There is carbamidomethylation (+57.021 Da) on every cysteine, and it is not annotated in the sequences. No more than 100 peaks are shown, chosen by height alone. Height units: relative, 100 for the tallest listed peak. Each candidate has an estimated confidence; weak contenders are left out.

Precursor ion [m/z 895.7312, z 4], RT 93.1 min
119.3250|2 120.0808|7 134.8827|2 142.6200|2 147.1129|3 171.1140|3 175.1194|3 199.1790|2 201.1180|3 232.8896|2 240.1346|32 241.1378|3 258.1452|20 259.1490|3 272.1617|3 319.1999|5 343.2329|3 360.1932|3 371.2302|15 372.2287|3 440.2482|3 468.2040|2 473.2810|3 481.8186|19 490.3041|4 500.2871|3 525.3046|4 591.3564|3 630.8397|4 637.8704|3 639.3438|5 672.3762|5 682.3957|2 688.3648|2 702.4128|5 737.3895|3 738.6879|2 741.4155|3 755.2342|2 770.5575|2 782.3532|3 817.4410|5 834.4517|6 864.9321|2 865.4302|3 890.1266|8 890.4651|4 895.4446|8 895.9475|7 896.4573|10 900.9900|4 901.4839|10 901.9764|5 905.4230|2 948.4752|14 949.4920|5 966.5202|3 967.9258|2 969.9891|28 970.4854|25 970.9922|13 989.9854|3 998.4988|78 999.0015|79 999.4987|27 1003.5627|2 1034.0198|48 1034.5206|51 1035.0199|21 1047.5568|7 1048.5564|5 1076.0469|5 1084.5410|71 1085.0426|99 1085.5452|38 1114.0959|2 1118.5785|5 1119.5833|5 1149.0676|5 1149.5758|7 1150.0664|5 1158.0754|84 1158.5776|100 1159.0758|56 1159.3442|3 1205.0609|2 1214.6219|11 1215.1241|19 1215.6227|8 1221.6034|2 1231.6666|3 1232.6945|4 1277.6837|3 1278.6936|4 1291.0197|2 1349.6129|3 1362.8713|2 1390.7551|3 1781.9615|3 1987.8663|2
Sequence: (+42.01)-VVGKDLLKGSLLFTAGPLEEERFGFPAFSGISR
Reliability: 75%
Competing matches: VVGK(+42.01)DLLKGSLLFTAGPLEEERFGFPAFSGISR (confidence 10%)
These differ only in where the modification sits.
Marked peaks under the best match: 120.0808 (immonium F); 175.1194 (y1); 240.1346 (int. GSL-H2O); 241.1378 (int. GSL-H2O isotope); 258.1452 (int. GSL); 259.1490 (int. GSL isotope); 360.1932 (y7-H2O 2+); 371.2302 (int. GSLL); 737.3895 (y7); 834.4517 (y8); 864.9321 (y15 2+); 865.4302 (y15 2+ isotope); 969.9891 (y17 2+); 970.4854 (y17 2+ isotope); 970.9922 (y17 2+ 2nd isotope); 989.9854 (y18-NH3 2+); 998.4988 (y18 2+); 999.0015 (y18 2+ isotope); 999.4987 (y18 2+ 2nd isotope); 1034.0198 (y19 2+); 1034.5206 (y19 2+ isotope); 1035.0199 (y19 2+ 2nd isotope); 1084.5410 (y20 2+); 1085.0426 (y20 2+ isotope); 1085.5452 (y20 2+ 2nd isotope); 1149.0676 (y21-H2O 2+); 1149.5758 (y21-H2O 2+ isotope); 1158.0754 (y21 2+); 1158.5776 (y21 2+ isotope); 1159.0758 (y21 2+ 2nd isotope); 1214.6219 (y22 2+); 1215.1241 (y22 2+ isotope); 1215.6227 (y22 2+ 2nd isotope)
Probable second peptide in the scan: GITSVVPSHQATVLLFEPSNGTLLAVMDGNVITAK [z=4] - 147.1129 (y1); 171.1140 (b2); 272.1617 (b3); 319.1999 (y3); 702.4128 (y7); 741.4155 (b8); 817.4410 (y8); 1047.5568 (y10); 1231.6666 (y12); 1277.6837 (b13)

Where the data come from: The origin of the sample is Homo sapiens. Fragmentation: HCD.